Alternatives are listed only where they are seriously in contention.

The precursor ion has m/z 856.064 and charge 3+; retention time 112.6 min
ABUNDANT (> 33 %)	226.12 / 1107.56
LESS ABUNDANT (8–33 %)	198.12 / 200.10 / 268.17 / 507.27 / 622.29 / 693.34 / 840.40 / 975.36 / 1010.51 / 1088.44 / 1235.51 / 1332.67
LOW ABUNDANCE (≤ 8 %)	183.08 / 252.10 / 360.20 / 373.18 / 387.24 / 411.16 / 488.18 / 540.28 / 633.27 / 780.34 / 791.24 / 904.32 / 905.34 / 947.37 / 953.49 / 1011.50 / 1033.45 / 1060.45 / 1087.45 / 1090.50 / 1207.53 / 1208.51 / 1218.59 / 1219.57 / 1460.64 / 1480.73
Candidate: AQGGNPPDIAIFPQPGLFADFANR, carrying an iron(III) ion in place of three protons (+52.911 Da) at an undetermined site
Match probability: 40%
Observed mass: 2565.170 Da
Fragment matches: 183.08: b2-NH3, 198.12: int. PQ-CO, 200.10: b2, 226.12: int. PQ, 268.17: int. PGL, 360.20: y3, 411.16: b5-NH3, 507.27: y4, 622.29: b7, 693.34: y6, 840.40: y7, 953.49: y8, 1010.51: y9, 1087.45: b11, 1107.56: y10, 1218.59: y11-NH3, 1332.67: y12

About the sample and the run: The sample originates from Microbacterium sp. Conditions of this sample: strain: HG3. Protease used: trypsin. The data come from Q Exactive HF.